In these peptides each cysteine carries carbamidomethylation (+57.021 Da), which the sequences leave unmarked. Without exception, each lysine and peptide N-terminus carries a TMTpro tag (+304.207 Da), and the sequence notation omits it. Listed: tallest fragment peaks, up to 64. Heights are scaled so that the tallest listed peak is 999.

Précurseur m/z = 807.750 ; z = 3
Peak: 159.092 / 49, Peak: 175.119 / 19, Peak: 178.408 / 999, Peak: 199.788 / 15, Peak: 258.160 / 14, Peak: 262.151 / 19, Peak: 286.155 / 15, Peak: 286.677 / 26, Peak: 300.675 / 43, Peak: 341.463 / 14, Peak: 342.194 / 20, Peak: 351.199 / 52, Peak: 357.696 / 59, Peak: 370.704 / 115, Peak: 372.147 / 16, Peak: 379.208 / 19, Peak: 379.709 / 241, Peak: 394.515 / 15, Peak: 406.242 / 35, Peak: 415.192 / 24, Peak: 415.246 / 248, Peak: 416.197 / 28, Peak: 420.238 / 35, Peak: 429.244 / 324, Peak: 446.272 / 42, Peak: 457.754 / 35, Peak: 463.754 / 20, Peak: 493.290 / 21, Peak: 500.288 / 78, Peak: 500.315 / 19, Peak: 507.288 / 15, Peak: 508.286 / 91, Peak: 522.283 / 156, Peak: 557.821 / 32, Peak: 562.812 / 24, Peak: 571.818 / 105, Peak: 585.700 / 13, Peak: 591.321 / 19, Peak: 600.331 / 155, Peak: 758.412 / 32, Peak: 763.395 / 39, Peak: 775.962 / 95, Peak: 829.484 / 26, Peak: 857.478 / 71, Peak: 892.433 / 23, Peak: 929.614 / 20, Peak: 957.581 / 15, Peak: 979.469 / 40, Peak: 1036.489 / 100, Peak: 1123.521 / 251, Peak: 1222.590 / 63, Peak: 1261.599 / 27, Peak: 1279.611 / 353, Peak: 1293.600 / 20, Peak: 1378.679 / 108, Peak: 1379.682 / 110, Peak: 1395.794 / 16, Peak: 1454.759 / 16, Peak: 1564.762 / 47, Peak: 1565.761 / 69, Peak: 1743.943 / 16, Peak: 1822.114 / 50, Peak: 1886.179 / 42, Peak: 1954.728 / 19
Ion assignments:
- 1279.611: y(13)
- 429.244: b(6)(2+)
- 1123.521: y(11)
- 379.709: b(5)(2+)
- 522.283: b(7)(2+)
- 370.704: b(5)-H2O(2+)
- 1379.682: y(14)+i
- 1378.679: y(14)
- 571.818: b(8)(2+)
- 1036.489: y(10)
- 857.478: b(6)
- 1565.761: y(15)+i
- 1222.590: y(12)
- 351.199: b(4)(2+)
- 159.092: imm(W)
- 1564.762: y(15)
- 300.675: b(3)(2+)
- 446.272: y(4)
- 979.469: y(9)
- 763.395: y(7)
- 420.238: b(6)-H2O(2+)
- 758.412: b(5)
- 1261.599: y(13)-H2O
- 829.484: a(6)
- 562.812: b(8)-H2O(2+)
- 892.433: y(8)
- 342.194: b(4)-H2O(2+)
- 175.119: y(1)
- 591.321: b(9)-H2O(2+)
- 262.151: y(2)
- 286.155: internal VW
- 258.160: internal VW-CO
Match: GTHTGVWVGVSGSETSEALSR
Chance of being right: 99%
Mods: only the fixed ones
Monoisotopic mass: 2420.2257 Da
Cleavages seen: 15 of 20
Organism: Homo sapiens
Precursor neutral mass: 2420.228 Da
Residues whose order the peaks leave open: G1-H3, T15-E17, A18-L19

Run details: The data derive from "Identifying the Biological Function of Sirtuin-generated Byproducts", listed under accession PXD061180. The material is from Homo sapiens. Sample conditions: strain: HCT116; material: cell lysate; extract: soluble fraction after 48-58 °C heat gradient; multiplexed treatments: water control, O-acetyl-ADP-ribose, ADP-ribose, nicotinamide, NAD, AMP (1 mM each). The protease here was trypsin. Fragmentation: HCD; instrument: Orbitrap Fusion Lumos.